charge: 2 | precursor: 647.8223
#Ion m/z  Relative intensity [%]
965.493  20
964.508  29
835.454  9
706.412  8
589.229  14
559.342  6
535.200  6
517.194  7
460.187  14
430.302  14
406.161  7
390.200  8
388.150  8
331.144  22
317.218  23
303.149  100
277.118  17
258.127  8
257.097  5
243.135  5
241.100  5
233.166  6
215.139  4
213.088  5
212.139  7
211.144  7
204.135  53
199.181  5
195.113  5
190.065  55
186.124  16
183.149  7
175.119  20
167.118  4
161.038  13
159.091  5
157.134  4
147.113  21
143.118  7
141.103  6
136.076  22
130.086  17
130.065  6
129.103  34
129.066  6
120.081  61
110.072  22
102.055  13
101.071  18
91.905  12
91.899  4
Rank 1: [+57.0215]-C[+57.0215]LEEFELLGK 70%
Peak assignments: imm E (102.055); imm F (120.081); y1-H2O (129.103); y1-NH3 (130.086); y1 (147.113); y2-H2O (186.124); a1 (190.065); y2 (204.135); LE-CO internal (215.139); LE internal (243.135); EF internal (277.118); a2 (303.149); y3 (317.218); b2 (331.144); EEF-H2O internal (388.150); FEL internal (390.200); EEF internal (406.161); y4 (430.302); b3 (460.187); EEFE internal (535.200); y5 (559.342); b4 (589.229); y6 (706.412); y7 (835.454); y8 (964.508)

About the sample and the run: Origin (species): Homo sapiens. The sample: strain: HEK293T; material: cells; treatment: paclitaxel (mitotic arrest); time: mitosis; medium: DMEM with 10% fetal bovine serum; extract: anti-FLAG immunoprecipitation, in-gel digest. The enzyme used for digestion was trypsin. Instrument used: Q Exactive HF. Fragmentation used: HCD.